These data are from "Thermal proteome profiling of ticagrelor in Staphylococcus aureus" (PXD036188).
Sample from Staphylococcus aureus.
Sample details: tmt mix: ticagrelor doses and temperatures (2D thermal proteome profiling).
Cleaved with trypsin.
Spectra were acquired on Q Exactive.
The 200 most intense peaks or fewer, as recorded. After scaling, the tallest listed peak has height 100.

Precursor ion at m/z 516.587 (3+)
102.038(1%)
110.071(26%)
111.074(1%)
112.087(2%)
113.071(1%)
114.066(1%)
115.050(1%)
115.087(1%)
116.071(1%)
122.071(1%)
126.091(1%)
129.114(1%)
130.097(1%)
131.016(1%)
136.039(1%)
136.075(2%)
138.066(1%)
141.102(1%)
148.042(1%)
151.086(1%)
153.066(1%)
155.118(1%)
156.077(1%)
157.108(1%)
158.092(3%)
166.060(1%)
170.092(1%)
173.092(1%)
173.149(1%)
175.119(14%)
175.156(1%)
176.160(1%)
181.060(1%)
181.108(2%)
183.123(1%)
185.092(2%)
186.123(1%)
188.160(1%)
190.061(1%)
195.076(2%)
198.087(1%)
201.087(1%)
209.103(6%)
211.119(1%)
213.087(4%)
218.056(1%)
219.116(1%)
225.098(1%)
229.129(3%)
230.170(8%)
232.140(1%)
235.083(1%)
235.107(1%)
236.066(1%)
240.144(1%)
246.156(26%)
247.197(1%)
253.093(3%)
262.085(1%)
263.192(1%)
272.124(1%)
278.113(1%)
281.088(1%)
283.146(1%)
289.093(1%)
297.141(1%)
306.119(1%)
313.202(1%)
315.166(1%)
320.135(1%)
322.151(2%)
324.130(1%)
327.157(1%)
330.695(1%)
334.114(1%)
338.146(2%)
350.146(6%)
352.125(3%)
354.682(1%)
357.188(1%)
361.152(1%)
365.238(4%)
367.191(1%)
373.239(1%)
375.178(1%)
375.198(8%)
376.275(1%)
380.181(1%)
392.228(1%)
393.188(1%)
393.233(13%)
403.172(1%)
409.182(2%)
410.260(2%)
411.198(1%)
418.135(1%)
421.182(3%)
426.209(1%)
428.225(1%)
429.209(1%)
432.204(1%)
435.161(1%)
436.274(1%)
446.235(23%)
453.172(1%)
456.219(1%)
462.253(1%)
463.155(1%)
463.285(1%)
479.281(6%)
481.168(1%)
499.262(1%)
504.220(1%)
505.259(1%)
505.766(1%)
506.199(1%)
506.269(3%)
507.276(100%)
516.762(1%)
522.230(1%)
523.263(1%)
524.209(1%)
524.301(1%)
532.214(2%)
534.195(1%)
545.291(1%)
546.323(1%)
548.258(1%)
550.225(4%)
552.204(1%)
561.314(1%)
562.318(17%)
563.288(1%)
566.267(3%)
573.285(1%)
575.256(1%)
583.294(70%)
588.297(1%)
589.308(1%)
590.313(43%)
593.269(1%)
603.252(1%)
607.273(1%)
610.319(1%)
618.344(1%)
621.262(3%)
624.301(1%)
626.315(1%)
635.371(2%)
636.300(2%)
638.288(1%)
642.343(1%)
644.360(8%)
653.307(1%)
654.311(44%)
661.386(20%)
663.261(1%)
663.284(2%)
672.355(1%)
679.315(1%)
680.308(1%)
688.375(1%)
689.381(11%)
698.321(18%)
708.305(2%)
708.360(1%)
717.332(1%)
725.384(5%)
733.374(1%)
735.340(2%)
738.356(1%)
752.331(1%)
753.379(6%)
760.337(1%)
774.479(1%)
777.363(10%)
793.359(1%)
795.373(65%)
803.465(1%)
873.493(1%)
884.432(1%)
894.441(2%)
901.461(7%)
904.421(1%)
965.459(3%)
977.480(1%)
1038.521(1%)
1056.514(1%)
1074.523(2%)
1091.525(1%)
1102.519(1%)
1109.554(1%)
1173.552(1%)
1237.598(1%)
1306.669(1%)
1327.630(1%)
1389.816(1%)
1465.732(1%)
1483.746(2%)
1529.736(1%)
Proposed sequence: [TMT6plex]-YNM[Oxidation]VPDHAEAR, probability 99%
PTMs: a TMT 6/10/11-plex tag on the N-terminus and oxidation on M3
Share of listed intensity explained: 80%
Protein's organism: Staphylococcus aureus
Residues whose order the peaks leave open: none
Annotation: 175.119 [y1 +R], 246.156 [y2 +A], 375.198 [y3 +E], 446.235 [y4 +A], 583.294 [y5 +H], 698.321 [y6 +D], 795.373 [y7 +P], 894.441 [y8 +V], 393.233 [b1 +[TMT6plex]-Y], 507.276 [b2 +N], 654.311 [b3 +M[Oxidation]], 753.379 [b4 +V], 965.459 [b6 +PD], 1102.519 [b7 +H], 1173.552 [b8 +A], 157.108 [y1-18], 158.092 [y1-17], 229.129 [y2-17], 357.188 [y3-18], 428.225 [y4-18], 429.209 [y4-17], 566.267 [y5-17], 283.146 [y5-18^2], 680.308 [y6-18], 777.363 [y7-18], 977.480 [y9-64], 1091.525 [y10-64], 590.313 [b3-64], 636.300 [b3-18], 689.381 [b4-64], 901.461 [b6-64], 1038.521 [b7-64], 1109.554 [b8-64], 365.238 [a1], 479.281 [a2], 626.315 [a3], 725.384 [a4], 1074.523 [a7], 173.092 [internal AE-28], 181.108 [internal HA-28], 185.092 [internal PD-28], 201.087 [internal AE], 209.103 [internal HA], 213.087 [internal PD], 225.098 [internal DH-28], 253.093 [internal DH], 262.085 [internal NM[Oxidation]], 272.124 [internal AEA], 320.135 [internal HAE-18], 324.130 [internal DHA], 338.146 [internal HAE], 350.146 [internal PDH], 361.152 [internal NM[Oxidation]V], 409.182 [internal HAEA], 421.182 [internal PDHA], 453.172 [internal DHAE], 550.225 [internal PDHAE], 621.262 [internal PDHAEA], 110.071 [Imm-H], 112.087 [Imm-R-17], 129.114 [Imm-R], 136.075 [Imm-Y], 230.170 [intact tag], 111.074 [Imm-H 13C]